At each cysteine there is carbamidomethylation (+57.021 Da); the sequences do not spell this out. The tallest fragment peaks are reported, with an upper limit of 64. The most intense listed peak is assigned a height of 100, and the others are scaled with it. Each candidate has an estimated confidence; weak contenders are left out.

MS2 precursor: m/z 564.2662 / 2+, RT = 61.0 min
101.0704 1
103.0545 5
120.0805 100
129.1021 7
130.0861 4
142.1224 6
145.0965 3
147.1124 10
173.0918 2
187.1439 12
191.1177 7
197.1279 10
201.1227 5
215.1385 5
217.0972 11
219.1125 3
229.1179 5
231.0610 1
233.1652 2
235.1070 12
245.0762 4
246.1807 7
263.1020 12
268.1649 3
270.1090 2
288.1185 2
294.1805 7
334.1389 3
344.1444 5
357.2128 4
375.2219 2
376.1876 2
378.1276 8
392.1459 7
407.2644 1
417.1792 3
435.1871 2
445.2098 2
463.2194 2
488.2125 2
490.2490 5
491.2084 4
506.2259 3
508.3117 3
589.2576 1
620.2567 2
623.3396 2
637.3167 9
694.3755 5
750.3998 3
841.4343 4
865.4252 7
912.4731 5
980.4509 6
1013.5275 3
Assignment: FDDLFDEVK, 0.99
Calculated monoisotopic mass: 1126.5183 Da; Error: -0.4 ppm; Intensity explained: 65%; Cleavages seen: 8 of 8; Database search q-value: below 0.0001; Source protein: Pyruvate, phosphate dikinase (HMPREF9195_01459, A0AA87NQM2); Residues: 158-166; Stretches of unproven order: none
What each peak is:
101.0704 1 unknown
103.0545 5 unknown
120.0805 100 imm. F
129.1021 7 y(1)-18
130.0861 4 y(1)-17
142.1224 6 unknown
145.0965 3 unknown
147.1124 10 y(1)
173.0918 2 unknown
187.1439 12 unknown
191.1177 7 unknown
197.1279 10 unknown
201.1227 5 internal DL-28
215.1385 5 unknown
217.0972 11 unknown
219.1125 3 unknown
229.1179 5 internal DL
231.0610 1 internal DD
233.1652 2 unknown
235.1070 12 a(2)
245.0762 4 internal DE
246.1807 7 y(2)
263.1020 12 b(2)
268.1649 3 unknown
270.1090 2 unknown
288.1185 2 unknown
294.1805 7 unknown
334.1389 3 unknown
344.1444 5 internal DDL
357.2128 4 y(3)-18
375.2219 2 y(3)
376.1876 2 internal DLF
378.1276 8 b(3)
392.1459 7 internal FDE
407.2644 1 unknown
417.1792 3 unknown
435.1871 2 unknown
445.2098 2 unknown
463.2194 2 a(4)
488.2125 2 unknown
490.2490 5 y(4)
491.2084 4 b(4)
506.2259 3 unknown
508.3117 3 unknown
589.2576 1 unknown
620.2567 2 unknown
623.3396 2 unknown
637.3167 9 y(5)
694.3755 5 unknown
750.3998 3 y(6)
841.4343 4 unknown
865.4252 7 y(7)
912.4731 5 unknown
980.4509 6 y(8)
1013.5275 3 unknown
Apparently also in the isolation window: ITAFADTIFK, charge 2, m/z 563.81; its peaks: b(2) 215.14, y(2) 294.18, y(3) 407.26, y(4) 508.31, y(5) 623.34, y(6) 694.38, y(8) 912.47, y(9) 1013.53

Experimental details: Sample conditions: material: cell pellet. The protease here was trypsin. Instrument: Q Exactive.